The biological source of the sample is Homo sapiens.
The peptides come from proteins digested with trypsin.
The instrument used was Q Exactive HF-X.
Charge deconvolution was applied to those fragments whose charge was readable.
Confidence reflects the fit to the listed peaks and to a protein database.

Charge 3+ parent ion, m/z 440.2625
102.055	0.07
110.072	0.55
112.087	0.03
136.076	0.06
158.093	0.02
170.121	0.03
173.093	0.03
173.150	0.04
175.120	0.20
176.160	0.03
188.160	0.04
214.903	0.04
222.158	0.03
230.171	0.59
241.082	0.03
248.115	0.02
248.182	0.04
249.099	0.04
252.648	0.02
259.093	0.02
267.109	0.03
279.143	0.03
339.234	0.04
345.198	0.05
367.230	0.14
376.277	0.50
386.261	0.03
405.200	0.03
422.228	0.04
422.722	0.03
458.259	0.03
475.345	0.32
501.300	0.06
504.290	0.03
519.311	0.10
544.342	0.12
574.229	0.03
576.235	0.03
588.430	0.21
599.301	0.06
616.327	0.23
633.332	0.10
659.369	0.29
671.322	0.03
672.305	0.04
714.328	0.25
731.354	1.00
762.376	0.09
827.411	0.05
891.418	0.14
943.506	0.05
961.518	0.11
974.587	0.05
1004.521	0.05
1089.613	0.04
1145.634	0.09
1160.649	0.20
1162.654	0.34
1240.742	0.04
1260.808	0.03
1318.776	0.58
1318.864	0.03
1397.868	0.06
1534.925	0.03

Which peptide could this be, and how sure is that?
(+229.16)-DRDDIVK(+229.16) - very strong, 99%

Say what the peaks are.
112.087 = imm R-NH3; 230.171 = intact tag; 345.198 = b1; 376.277 = y1; 422.722 = b5²⁺; 475.345 = y2; 501.300 = b2; 588.430 = y3; 599.301 = b3-NH3; 616.327 = b3; 714.328 = b4-NH3; 731.354 = b4; 827.411 = b5-NH3; 943.506 = b6; 974.587 = y6; 1318.776 = precursor